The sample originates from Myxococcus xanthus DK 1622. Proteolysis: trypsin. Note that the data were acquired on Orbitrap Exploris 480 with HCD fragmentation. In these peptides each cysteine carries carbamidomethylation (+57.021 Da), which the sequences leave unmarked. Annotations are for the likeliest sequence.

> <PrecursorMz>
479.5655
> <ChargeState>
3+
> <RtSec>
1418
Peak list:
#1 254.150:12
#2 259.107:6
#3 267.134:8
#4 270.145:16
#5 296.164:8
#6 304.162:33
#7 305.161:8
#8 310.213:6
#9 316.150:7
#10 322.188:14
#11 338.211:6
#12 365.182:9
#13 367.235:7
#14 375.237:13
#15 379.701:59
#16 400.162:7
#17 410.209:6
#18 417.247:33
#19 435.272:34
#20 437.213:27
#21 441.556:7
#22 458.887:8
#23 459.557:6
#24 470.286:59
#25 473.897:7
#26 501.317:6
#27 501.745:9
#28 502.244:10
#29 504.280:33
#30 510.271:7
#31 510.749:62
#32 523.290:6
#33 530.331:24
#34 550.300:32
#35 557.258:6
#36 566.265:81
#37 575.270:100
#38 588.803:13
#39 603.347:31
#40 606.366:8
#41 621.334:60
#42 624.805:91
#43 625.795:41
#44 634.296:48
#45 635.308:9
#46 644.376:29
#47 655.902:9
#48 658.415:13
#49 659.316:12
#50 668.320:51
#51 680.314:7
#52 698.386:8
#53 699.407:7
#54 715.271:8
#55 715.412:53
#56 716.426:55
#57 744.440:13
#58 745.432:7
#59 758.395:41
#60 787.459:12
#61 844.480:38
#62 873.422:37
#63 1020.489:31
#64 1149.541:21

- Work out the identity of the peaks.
  - y2 +FR, 322.188
- y3 +I, 435.272
- y4 +D, 550.300
- y5 +A, 621.334
- y6 +H, 758.395
- y6(2+), 379.701
- y7 +D, 873.422
- y7(2+), 437.213
- y8 +F, 1020.489
- y8(2+), 510.749
- y9 +E, 1149.541
- y9(2+), 575.270
- y10(2+) +V, 624.805
- y11(2+) +S, 668.320
- y2-NH3, 305.161
- y8-H2O(2+), 501.745
- y9-H2O(2+), 566.265
- y11-H2O(2+), 659.316
- b3-H2O, 270.145
- int. SVE, 316.150
- int. FDH, 400.162
- y8-H2O(2+) iso1, 502.244

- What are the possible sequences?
  TSVEFDHADIFR
Estimated confidence: near certain

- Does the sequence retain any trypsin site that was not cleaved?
  The peptide contains none.

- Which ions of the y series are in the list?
  y2, y3, y4, y5, y6, y7, y8, y9, y10 and y11.

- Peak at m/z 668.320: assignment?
  The annotation at m/z 668.320 is y11(2+), which stands for the last 11 residues (SVEFDHADIFR), charge 2+.